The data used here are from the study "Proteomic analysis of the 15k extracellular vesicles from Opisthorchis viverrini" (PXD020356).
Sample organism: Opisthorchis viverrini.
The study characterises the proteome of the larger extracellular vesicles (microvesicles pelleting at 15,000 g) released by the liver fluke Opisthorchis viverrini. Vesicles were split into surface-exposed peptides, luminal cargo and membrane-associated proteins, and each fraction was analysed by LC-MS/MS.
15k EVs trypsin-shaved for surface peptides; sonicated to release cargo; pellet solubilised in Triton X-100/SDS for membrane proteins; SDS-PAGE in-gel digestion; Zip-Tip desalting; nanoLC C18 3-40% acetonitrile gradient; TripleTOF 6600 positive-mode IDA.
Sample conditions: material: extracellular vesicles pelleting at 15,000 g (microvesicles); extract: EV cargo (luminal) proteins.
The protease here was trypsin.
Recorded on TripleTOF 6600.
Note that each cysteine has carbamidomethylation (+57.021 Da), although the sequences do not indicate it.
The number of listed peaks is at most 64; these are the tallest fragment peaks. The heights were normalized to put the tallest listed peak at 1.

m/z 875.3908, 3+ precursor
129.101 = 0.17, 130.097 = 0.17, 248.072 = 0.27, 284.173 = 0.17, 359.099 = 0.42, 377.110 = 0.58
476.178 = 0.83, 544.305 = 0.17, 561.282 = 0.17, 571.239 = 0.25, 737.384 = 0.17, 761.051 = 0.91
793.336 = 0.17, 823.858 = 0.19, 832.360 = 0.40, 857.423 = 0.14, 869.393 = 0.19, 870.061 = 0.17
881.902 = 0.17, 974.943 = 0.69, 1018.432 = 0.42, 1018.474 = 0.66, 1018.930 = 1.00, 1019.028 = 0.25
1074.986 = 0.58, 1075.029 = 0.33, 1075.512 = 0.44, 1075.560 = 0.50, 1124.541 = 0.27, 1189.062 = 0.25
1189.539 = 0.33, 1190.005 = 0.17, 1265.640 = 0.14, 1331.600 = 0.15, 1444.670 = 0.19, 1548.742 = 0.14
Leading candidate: CSEVISWVDGNQTAEKDEYEHK
Reliability: 90%
Elemental formula: C111H166N30O42S; Monoisotopic mass: 2623.1497 Da; Share of listed intensity explained: 48%; Bond coverage: 8 of 21; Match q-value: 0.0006; Precursor neutral mass: 2623.151 Da; Stretches of unproven order: C1-S2, D9-E20, H21-K22
What each peak is:
ion	m/z
y1-H2O+	129.101
b2+	248.072
y2+	284.173
b3-H2O+	359.099
b3+	377.110
b4+	476.178
y14-NH3++	823.858
y14++	832.360
precursor-H2O+++	869.393
y15++	881.902
y16++	974.943
y17++	1018.474
y18++	1074.986
y19++	1124.541
y20++	1189.062